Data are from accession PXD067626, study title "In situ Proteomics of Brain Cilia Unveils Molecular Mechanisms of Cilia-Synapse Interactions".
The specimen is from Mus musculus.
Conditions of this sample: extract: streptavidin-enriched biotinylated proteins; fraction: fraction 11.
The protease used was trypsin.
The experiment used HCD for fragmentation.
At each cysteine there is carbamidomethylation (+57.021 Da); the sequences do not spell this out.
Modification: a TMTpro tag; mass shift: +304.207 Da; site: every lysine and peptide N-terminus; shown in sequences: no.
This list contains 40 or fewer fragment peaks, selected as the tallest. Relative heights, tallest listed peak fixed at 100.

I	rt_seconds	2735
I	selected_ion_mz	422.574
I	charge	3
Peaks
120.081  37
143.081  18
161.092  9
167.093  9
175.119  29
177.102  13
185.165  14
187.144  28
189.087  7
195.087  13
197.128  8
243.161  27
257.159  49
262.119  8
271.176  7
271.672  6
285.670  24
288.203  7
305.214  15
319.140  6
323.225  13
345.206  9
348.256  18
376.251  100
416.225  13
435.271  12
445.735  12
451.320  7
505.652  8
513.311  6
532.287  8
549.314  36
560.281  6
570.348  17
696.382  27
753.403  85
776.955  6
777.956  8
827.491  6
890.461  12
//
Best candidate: AHGFNFIR
Estimated probability: 99%
Modifications: only the fixed ones; Share of listed intensity explained: 72%; Backbone bonds with an ion: 7 of 7; Protein: Cytosolic purine 5'-nucleotidase (Nt5c2, Q3V1L4); Location: 122-129; Measured neutral mass: 1264.700 Da; Order taken from the database: none
Annotated peaks:
| m/z | ion |
|---|---|
| 175.119 | y1 +R |
| 288.203 | y2 +I |
| 435.271 | y3 +F |
| 549.314 | y4 +N |
| 696.382 | y5 +F |
| 753.403 | y6 +G |
| 890.461 | y7 +H |
| 445.735 | y7²⁺ |
| 376.251 | b1 +A |
| 513.311 | b2 +H |
| 257.159 | b2²⁺ |
| 285.670 | b3²⁺ +G |
| 416.225 | b5²⁺ +FN |
| 271.176 | y2-NH3 |
| 532.287 | y4-NH3 |
| 348.256 | a1 |
| 167.093 | internal-HG-CO |
| 195.087 | internal-HG |
| 262.119 | internal-FN |
| 319.140 | internal-GFN |
| 120.081 | immonium F |
| 305.214 | whole tag |